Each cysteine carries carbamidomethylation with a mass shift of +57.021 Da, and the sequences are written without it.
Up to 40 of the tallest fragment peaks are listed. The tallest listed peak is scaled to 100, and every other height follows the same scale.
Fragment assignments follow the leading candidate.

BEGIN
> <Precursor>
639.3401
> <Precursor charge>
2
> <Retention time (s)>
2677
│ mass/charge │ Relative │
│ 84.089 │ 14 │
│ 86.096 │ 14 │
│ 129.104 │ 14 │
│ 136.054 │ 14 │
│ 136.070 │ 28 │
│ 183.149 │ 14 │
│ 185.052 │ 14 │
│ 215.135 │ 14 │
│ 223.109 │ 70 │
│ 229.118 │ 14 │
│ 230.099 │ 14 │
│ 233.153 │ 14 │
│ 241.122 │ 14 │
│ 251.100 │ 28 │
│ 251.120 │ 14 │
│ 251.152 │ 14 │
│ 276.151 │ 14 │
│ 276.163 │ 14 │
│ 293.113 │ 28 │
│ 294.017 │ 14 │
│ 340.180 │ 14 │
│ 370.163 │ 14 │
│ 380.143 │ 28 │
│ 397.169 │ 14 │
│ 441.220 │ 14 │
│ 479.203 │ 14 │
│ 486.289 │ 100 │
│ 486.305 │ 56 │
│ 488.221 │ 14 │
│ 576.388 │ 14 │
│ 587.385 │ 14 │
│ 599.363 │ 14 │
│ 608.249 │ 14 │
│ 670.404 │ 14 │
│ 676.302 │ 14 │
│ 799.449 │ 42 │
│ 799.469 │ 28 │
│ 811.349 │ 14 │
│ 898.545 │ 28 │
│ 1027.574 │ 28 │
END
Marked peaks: y4 = 486.289 | a2 = 223.109 | y7 = 799.449 | b2 = 251.100 | int YE = 293.113 | b3 = 380.143 | y9 = 1027.574 | imm(L/I) = 86.096 | int EV = 229.118 | y2 = 276.151 | b4 = 479.203 | y5 = 599.363 | b5 = 608.249 | y6 = 670.404
Peptide: SYEVEAIPLEK (confidence 0.99)
Error: +8.3 ppm
Bond coverage: 7 of 10
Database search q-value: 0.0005
Order not shown by the fragments: S1-Y2, P8-L9, E10-K11

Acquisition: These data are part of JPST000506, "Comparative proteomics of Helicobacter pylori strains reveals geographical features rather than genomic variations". Recorded for this sample: organism: Helicobacter pylori. Protein cleavage by trypsin.